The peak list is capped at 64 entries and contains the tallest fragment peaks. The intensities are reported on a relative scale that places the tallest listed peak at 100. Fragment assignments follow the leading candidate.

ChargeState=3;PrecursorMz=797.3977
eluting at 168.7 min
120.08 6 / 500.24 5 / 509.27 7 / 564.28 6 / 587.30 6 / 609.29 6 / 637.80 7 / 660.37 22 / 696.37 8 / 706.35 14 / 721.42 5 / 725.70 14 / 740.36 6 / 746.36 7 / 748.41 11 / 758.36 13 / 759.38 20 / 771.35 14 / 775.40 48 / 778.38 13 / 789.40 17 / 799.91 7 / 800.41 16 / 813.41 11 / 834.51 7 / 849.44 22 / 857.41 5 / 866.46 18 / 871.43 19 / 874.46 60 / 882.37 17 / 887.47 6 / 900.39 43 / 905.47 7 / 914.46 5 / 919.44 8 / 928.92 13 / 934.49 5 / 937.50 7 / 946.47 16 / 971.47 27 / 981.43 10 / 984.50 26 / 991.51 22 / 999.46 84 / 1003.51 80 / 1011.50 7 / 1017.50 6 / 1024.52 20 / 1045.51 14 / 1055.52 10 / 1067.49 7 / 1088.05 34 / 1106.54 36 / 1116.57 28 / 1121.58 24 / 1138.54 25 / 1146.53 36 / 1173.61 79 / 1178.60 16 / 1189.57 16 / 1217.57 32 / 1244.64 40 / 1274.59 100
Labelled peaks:
660.37  y5
775.40  y6
874.46  y7
1003.51  y8
1173.61  y10
1244.64  y11
696.37  y12++
771.35  b7
900.39  b8
999.46  b9
500.24  b9++
1146.53  b10
1217.57  b11
609.29  b11++
1274.59  b12
637.80  b12++
758.36  y6-NH3
882.37  b8-H2O
981.43  b9-H2O
1189.57  a11
120.08  F immonium
First choice: EAAMRPDEVFAGLEVDEEVRK
Match confidence: firm
Modifications: none
Chemical formula: C102H164N28O36S
Monoisotopic mass: 2389.1584 Da
Intensity explained: 55%
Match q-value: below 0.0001
Observed mass: 2389.171 Da
Order taken from the database: E1-D7, E17-K21

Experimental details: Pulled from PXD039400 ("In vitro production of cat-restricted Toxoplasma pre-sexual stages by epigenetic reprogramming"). Species listed for the study: Homo sapiens and Toxoplasma gondii RH. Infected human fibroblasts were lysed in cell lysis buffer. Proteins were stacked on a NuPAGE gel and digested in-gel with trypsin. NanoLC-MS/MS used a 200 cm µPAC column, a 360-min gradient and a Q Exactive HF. Sample details: strain: RH AP2XII-1 mAID / AP2XI-2 mAID; material: infected human foreskin fibroblast cells; genotype: AP2XII-1 and AP2XI-2 conditional double knockdown (auxin-inducible degron); treatment: indole-3-acetic acid (AP2 depletion); time: 48 h; medium: DMEM with 10% fetal bovine serum. For digestion, trypsin was used. Measured on Q Exactive HF.